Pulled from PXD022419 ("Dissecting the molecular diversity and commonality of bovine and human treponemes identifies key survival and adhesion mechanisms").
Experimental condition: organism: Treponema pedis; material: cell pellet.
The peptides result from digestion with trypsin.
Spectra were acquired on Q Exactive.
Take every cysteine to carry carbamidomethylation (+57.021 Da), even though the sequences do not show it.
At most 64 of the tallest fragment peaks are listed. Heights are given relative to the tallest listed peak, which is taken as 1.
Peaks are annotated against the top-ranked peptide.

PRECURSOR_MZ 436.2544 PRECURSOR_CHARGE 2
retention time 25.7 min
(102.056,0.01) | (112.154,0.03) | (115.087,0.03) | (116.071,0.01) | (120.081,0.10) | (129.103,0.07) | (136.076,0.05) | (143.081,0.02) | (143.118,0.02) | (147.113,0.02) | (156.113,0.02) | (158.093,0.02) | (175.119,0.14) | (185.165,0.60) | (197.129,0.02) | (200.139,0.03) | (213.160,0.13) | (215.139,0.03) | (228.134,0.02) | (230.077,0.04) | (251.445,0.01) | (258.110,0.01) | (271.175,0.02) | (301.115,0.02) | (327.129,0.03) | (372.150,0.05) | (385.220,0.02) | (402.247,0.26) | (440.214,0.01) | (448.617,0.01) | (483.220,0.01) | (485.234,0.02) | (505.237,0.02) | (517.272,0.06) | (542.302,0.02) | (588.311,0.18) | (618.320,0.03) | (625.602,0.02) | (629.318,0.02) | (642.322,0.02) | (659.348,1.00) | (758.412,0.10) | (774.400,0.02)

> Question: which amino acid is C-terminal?
Arginine (R)

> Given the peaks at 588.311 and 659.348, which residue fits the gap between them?
For a gap of 71.037, the match is alanine (A), with residue mass 71.037.

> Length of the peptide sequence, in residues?
Residues: 8.

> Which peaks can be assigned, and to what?
- 175.119: y1 +R
- 402.247: y3 +NI
- 517.272: y4 +D
- 588.311: y5 +A
- 659.348: y6 +A
- 758.412: y7 +V
- 213.160: b2 +LV
- 158.093: y1-NH3
- 271.175: y2-NH3
- 385.220: y3-NH3
- 642.322: y6-NH3
- 185.165: a2
- 115.087: internal AA-CO
- 143.081: internal AA
- 200.139: internal NI-CO
- 228.134: internal NI
- 230.077: internal DN
- 258.110: internal AAD
- 301.115: internal ADN
- 372.150: internal AADN

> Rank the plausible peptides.
LVAADNIR
Confidence: high
Also possible: none in contention